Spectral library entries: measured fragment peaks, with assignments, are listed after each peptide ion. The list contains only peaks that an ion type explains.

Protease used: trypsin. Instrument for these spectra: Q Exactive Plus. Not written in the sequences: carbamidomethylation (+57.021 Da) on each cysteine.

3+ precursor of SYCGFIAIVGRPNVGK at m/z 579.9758
120.081	13	imm. F
129.102	5	y1-H2O
133.043	19	imm. C(cam)
136.076	23	imm. Y
147.113	3	y1
157.134	3	int. IA-CO
177.102	3	int. GF-CO
185.129	4	int. IA
185.165	16	int. IV-CO
204.134	6	y2
205.098	3	int. GF
213.160	6	int. IV
218.059	9	int. CG
223.107	100	a2
251.103	14	b2
318.181	9	int. GFI
365.128	37	int. CGF
389.217	7	int. GFIA
411.133	3	b3
413.749	3	y8 2+
478.213	3	int. CGFI
514.301	5	y5
635.885	4	y12 2+
710.390	3	y7-NH3
727.419	31	y7
826.488	42	y8
939.573	40	y9
1010.610	67	y10
1123.692	24	y11
1327.783	27	y13
1487.813	48	y14
Estimated confidence: 99%

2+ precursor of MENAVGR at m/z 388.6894
72.082	7	imm. V
84.045	2	imm. E-H2O
87.056	3	imm. N
102.055	3	imm. E
104.053	100	imm. M
112.087	3	imm. R-NH3
158.092	7	y1-NH3
175.119	11	y1
186.087	7	int. NA
215.114	7	y2-NH3
226.082	2	int. EN-H2O
232.140	17	y2
233.095	42	a2
244.093	2	int. EN
261.090	18	b2
285.155	6	int. NAV
297.120	3	int. ENA-H2O
314.182	5	y3-NH3
315.130	4	int. ENA
331.208	17	y3
375.133	3	b3
385.220	1	y4-NH3
402.245	21	y4
499.262	13	y5-NH3
516.288	80	y5
627.321	5	y6-H2O
628.307	8	y6-NH3
645.330	35	y6
Estimated confidence: 99%

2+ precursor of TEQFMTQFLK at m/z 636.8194
101.071	64	imm. Q
102.055	12	imm. E
104.053	15	imm. M
120.081	40	imm. F
129.102	22	y1-H2O
130.086	14	y1-NH3
147.112	43	y1
203.102	100	a2
230.113	11	int. TQ
231.096	60	b2
248.138	13	int. QF-CO
276.135	10	int. QF
341.148	11	b3-H2O
359.155	27	b3
377.180	10	int. TQF
407.265	23	y3
506.221	12	b4
508.218	10	int. QFMT
535.320	11	y4
619.258	11	b5-H2O
767.412	52	y6
914.477	91	y7
1024.524	54	y8-H2O
1025.502	46	y8-NH3
1042.529	52	y8
Estimated confidence: 99%

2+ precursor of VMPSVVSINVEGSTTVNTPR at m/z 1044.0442
185.092	15	int. PS
203.120	9	a2
266.149	25	int. PSV-H2O
272.172	8	y2
284.160	24	int. PSV
373.219	12	y3
383.228	30	int. PSVV
487.258	16	y4
496.257	14	b5-H2O
514.270	9	b5
788.420	8	y7
795.452	9	b8-H2O
932.481	40	y9
1061.521	80	y10
1160.589	25	y11
1257.601	12	y12-NH3
1274.629	81	y12
1387.712	40	y13
1474.751	100	y14
1573.819	67	y15
1856.966	54	y18
Estimated confidence: 99%